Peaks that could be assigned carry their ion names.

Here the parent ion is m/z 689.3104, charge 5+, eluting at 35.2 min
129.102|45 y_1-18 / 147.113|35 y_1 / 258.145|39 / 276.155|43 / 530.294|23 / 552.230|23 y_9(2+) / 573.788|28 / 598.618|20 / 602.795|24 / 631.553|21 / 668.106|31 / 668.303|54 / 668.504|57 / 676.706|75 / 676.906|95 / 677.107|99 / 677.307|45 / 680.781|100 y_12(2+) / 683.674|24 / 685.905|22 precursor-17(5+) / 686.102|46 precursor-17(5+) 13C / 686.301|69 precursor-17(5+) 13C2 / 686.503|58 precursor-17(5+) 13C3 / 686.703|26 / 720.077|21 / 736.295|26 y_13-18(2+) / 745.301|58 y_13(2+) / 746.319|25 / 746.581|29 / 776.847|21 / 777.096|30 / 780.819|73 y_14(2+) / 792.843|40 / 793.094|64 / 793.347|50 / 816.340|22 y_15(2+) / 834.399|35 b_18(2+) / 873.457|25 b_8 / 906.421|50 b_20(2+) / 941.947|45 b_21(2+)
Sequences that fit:
1. LRLTC(+57.02)ASAPSHAGGSGSGSGAAEGAESAHC(+57.02)DDDRK (possible, 60%)
Measured neutral mass: 3441.516 Da

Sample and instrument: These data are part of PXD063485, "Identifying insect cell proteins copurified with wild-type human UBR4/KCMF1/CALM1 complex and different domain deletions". The sample was prepared from Trichoplusia ni. Experimental condition: strain: High Five cells; material: purified recombinant human UBR4/KCMF1/CALM1 complex with copurified insect proteins; extract: HisTrap affinity and size-exclusion purification. Digestion: trypsin. These are HCD spectra acquired on Orbitrap Exploris 480.